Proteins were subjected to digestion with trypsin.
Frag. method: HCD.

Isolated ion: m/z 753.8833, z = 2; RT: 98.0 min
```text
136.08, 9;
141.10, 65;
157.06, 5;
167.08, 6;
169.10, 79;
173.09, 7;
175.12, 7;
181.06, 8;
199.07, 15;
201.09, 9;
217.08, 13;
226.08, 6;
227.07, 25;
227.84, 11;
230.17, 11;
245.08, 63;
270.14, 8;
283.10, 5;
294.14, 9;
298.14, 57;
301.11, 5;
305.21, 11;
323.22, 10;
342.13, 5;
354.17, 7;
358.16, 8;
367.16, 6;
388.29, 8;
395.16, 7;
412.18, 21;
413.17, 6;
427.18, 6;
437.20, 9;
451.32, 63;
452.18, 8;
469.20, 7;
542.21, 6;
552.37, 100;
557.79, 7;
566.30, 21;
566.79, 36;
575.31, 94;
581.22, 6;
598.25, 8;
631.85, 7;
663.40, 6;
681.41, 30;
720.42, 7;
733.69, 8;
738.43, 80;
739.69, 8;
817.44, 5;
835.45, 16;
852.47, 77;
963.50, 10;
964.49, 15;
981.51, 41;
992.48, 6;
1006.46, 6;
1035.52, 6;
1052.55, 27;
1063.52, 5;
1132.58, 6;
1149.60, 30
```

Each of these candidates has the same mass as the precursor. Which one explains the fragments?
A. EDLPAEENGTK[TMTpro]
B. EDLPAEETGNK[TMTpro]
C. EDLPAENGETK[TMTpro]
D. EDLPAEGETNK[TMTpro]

EDLPAENGETK[TMTpro] (C).

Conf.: 0.99
Peak identities: 141.10: int(PA-CO), 169.10: int(PA), 173.09: int(AE-CO), 201.09: int(AE), 217.08: a2, 227.07: b2-H2O, 245.08: b2, 283.10: int(ENG-H2O), 298.14: int(PAE), 301.11: int(ENG), 305.21: cleaved tag, 358.16: b3, 412.18: int(PAEN), 437.20: b4-H2O, 451.32: y1, 469.20: int(PAENG), 552.37: y2, 566.30: y8-H2O++, 566.79: y8-NH3++, 575.31: y8++, 598.25: int(PAENGE), 631.85: y9++, 663.40: y3-H2O, 681.41: y3, 720.42: y4-H2O, 738.43: y4, 835.45: y5-NH3, 852.47: y5, 963.50: y6-H2O, 964.49: y6-NH3, 981.51: y6, 1035.52: y7-NH3, 1052.55: y7, 1132.58: y8-NH3, 1149.60: y8